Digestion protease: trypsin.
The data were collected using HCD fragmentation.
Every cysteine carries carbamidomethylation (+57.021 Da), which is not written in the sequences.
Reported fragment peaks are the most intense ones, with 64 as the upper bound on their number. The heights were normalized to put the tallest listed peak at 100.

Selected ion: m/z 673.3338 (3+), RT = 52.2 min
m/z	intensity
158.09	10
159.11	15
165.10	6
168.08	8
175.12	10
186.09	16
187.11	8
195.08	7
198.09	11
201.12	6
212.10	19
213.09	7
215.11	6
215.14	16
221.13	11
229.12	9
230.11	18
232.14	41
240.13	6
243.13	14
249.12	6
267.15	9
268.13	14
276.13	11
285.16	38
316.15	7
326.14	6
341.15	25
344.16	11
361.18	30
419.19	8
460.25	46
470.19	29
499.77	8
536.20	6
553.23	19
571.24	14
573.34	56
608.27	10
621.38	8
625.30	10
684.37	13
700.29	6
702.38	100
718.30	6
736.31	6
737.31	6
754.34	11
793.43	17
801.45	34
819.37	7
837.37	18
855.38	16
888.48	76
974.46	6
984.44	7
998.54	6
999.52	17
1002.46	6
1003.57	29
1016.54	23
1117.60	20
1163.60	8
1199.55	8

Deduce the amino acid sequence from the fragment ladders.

Precursor (3+) at m/z 673.3338: neutral mass 2016.980 Da.

y ladder from the C-terminus, baseline water + proton = 19.018:
y1 175.12: +156.10 = R
y2 232.14: +57.02 = G
y3 361.18: +129.04 = E
y4 460.25: +99.07 = V
y5 573.34: +113.09 = L/I
y6 702.38: +129.04 = E
y7 801.45: +99.07 = V
y8 888.48: +87.03 = S
y9 1016.54: +128.06 = Q
y10 1163.60: +147.06 = F
Whole peptide (MH+) minus the last y ion: 854.39 = a gap of unknown composition

Start at 1.007 (a proton) and follow the b series from the N-terminus:
b2 186.09: +185.08 = a gap that could be A + N, or G + Q
b3 285.16: +99.07 = V
b(n) 625.30: +340.14 = a gap of unknown composition
b(n) 754.34: +129.04 = E
b(n) 855.38: +101.04 = T
b(n) 1002.46: +147.08 = F

Combined: [185.08]V[340.14]ETFQSVELVEGR. These steps give only the mass of each gap. L stands for leucine or isoleucine, which have the same mass.

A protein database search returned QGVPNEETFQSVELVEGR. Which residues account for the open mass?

QG accounts for the 185.08 gap (calc. 185.080).
PNE accounts for the 340.14 gap (calc. 340.138).
Calculated mass 2016.975 Da; observed 2016.980 Da.

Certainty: firm, 99%
Peak assignments: 175.12 = y(1); 232.14 = y(2); 361.18 = y(3); 460.25 = y(4); 573.34 = y(5); 702.38 = y(6); 801.45 = y(7); 888.48 = y(8); 1016.54 = y(9); 1163.60 = y(10); 186.09 = b(2); 285.16 = b(3); 625.30 = b(6); 754.34 = b(7); 855.38 = b(8); 1002.46 = b(9); 215.11 = y(2)-NH3; 344.16 = y(3)-NH3; 684.37 = y(6)-H2O; 998.54 = y(9)-H2O; 999.52 = y(9)-NH3; 499.77 = y(9)-H2O++; 168.08 = b(2)-H2O; 267.15 = b(3)-H2O; 268.13 = b(3)-NH3; 608.27 = b(6)-NH3; 737.31 = b(7)-NH3; 837.37 = b(8)-H2O; 984.44 = b(9)-H2O; 158.09 = a(2); 974.46 = a(9); 159.11 = int SV-CO; 187.11 = int SV; 201.12 = int VE-CO; 212.10 = int PN; 215.14 = int EL-CO; 221.13 = int TF-CO; 229.12 = int VE; 243.13 = int EL; 249.12 = int TF; 276.13 = int FQ; 316.15 = int SVE; 341.15 = int PNE; 470.19 = int PNEE; 571.24 = int PNEET; 718.30 = int PNEETF